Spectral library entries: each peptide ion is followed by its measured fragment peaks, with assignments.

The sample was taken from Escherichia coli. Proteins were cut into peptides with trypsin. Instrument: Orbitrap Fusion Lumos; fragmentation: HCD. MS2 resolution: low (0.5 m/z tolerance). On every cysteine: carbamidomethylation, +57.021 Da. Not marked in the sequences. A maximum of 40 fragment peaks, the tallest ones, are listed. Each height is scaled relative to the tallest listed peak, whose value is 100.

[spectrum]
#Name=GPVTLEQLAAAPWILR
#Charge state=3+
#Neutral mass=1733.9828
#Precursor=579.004
M/Z;Relative;annotation
898.57;14;y8 13C
897.58;26;y8
838.50;16;b8
827.50;20;y7 13C
826.50;41;y7
755.46;22;y6
725.42;24;b7
685.44;39;y5 13C
684.47;100;y5
587.40;26;y4
561.33;28;
551.36;17;
466.28;15;
465.24;14;
420.13;16;
401.33;20;y3
397.31;14;
367.30;14;
361.22;13;
343.02;68;y5++
312.19;14;
284.23;27;
256.24;14;
245.22;13;
235.23;16;
226.26;14;a3
201.24;17;y3++
199.23;14;
197.29;16;
187.25;20;
185.23;14;
183.25;16;
175.24;24;y1
171.17;15;
169.19;18;
155.14;14;b2
152.15;44;
136.16;71;
129.26;33;
120.22;33;
Assignment confidence: near certain